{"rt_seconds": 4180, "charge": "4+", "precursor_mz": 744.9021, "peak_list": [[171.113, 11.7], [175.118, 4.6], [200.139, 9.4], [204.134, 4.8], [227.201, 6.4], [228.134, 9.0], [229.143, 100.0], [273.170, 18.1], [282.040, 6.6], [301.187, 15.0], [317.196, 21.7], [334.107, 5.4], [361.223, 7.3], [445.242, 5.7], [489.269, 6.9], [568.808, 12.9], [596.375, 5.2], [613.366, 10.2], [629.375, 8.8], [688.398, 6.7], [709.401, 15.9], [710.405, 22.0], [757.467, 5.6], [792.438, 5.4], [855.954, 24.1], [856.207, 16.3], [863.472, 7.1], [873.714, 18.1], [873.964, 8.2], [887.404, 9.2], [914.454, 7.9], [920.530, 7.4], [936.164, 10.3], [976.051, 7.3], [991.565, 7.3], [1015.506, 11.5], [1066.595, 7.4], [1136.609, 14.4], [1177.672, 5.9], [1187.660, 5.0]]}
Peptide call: VASMDVELTVEERNLLSVAYKNVIGAR 0.90
Modifications: none; Formula: C129H218N36O42S; Calculated mass: 2975.5750 Da; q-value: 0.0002; Neutral mass: 2975.579 Da
Explained peaks: 171.113: b2, 936.164: y25^3, 629.375: y6, 920.530: y8, 1066.595: y19^2, 991.565: y9, 863.472: y23^3, 1177.672: y11, 757.467: y7, 1187.660: y21^2, 175.118: y1

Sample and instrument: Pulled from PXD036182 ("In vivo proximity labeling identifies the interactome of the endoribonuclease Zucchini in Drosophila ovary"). This one is from Drosophila melanogaster. Enzyme: trypsin. Fragmentation: HCD; instrument: Orbitrap Eclipse.